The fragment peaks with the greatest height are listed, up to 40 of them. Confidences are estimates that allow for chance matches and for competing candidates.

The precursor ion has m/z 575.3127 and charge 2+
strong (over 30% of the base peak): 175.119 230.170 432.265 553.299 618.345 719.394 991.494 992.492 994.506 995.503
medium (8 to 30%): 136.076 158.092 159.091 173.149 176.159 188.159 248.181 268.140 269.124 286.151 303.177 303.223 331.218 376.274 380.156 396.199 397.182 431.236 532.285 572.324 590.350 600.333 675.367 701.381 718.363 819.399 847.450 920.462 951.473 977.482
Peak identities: 175.12 (y1 +R), 303.18 (y2 +Q), 431.24 (y3 +Q), 532.29 (y4 +T), 718.36 (y5 +W), 331.22 (b1 +[TMT6plex]-T), 432.27 (b2 +T), 618.35 (b3 +W), 719.39 (b4 +T), 847.45 (b5 +Q), 158.09 (y1-17), 286.15 (y2-17), 600.33 (b3-18), 701.38 (b4-18), 303.22 (a1), 590.35 (a3), 159.09 (imm. W), 230.17 (whole tag)
Rank 1: [TMT6plex]-TTWTQQR (very strong)
Modified residues: a TMT 6/10/11-plex tag on the N-terminus; Molecular formula: C47[13C]4H81N14[15N]O15; Theoretical neutral mass: 1148.6141 Da; Backbone bonds with an ion: 6 of 6; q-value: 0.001; Protein match: Nesprin-1 (SYNE1, Q8NF91); Location: 6221-6227; Observed mass: 1148.611 Da

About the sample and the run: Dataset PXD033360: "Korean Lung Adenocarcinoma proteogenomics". Origin (species): Homo sapiens. Experimental condition: material: lung tissue; clinical group: never-smoker lung adenocarcinoma without EGFR or ALK alteration; extract: tryptic peptides, high-pH reversed-phase fraction, global proteome; fraction: 22. The proteins had been digested by trypsin. Fragmentation was carried out by HCD, with Q Exactive as the instrument.